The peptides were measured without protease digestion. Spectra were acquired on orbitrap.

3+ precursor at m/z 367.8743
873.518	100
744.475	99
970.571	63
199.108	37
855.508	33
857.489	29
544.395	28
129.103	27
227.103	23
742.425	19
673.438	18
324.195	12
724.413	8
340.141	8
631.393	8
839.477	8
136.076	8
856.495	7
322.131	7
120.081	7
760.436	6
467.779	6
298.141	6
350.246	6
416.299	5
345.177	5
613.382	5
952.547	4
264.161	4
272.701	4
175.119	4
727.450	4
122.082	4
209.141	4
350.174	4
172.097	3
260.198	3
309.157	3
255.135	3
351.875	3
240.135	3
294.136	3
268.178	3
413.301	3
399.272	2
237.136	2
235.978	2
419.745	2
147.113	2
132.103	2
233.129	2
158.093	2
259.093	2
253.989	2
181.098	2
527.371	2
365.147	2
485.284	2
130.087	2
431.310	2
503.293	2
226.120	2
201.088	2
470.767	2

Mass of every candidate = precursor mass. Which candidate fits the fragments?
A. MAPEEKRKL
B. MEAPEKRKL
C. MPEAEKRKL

C, sequence MPEAEKRKL. The b and y ions that match come to 7 for A, 7 for B and 9 for C.

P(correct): 0.99
Fragment matches: 132.103: y1+, 199.108: PE-CO internal, 201.088: EA internal, 227.103: PE internal, 260.198: y2+, 272.701: y4++, 298.141: PEA internal, 324.195: y8+++, 399.272: y3-NH3+, 413.301: KRK internal, 416.299: y3+, 485.284: AEKR internal, 527.371: y4-NH3+, 544.395: y4+, 673.438: y5+, 727.450: y6-NH3+, 744.475: y6+, 855.508: y7-H2O+, 856.495: y7-NH3+, 873.518: y7+, 970.571: y8+